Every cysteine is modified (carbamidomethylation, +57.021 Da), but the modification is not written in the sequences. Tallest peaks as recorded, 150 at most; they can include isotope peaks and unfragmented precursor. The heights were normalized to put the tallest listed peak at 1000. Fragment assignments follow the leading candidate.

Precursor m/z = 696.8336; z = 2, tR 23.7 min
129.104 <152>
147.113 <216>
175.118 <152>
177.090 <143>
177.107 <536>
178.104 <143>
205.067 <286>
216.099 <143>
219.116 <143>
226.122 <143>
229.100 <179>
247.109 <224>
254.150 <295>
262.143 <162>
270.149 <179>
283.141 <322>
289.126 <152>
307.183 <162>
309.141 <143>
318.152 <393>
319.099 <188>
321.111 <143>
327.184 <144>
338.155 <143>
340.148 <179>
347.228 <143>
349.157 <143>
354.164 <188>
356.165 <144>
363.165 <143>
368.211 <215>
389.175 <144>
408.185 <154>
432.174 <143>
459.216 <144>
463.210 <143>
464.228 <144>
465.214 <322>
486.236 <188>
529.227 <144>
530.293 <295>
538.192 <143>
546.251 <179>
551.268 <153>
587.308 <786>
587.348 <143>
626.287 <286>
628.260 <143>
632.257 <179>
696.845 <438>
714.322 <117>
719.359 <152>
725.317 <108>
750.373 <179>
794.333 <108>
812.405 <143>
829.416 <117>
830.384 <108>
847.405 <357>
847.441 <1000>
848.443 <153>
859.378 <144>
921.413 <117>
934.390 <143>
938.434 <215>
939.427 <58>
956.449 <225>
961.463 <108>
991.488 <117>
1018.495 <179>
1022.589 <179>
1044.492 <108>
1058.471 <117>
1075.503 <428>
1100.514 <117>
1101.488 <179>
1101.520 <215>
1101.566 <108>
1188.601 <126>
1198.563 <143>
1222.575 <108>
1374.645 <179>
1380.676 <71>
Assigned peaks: y1 147.113, b2 205.067, internal GTG 216.099, b3-CH4SO 254.150, internal GPAG 283.141, b3 318.152, internal PYGPA 486.236, y6 530.293, y7 587.308, y8 750.373, y9-H2O 829.416, y9 847.441, y9 isotope 848.443, y10 961.463, y11 1018.495, y12-NH3 1058.471, y12 1075.503, y13 1188.601
Match: M(+15.99)GLGGNPYGPAGTGK - secure, 99%
Modifications: oxidation on M1; Monoisotopic mass: 1391.6503 Da; Error: +1.6 ppm; Matched intensity: 33%; Bond coverage: 9 of 14; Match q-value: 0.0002; Protein match: Cytoplasmic dynein 2 heavy chain 1 (Dync2h1, Q45VK7); Species: Mus musculus; Order not fixed by the main ion series: M1-G2, P10-G14

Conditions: The specimen is from Mus musculus. Digestion enzyme: trypsin. Acquisition was done on TripleTOF 5600.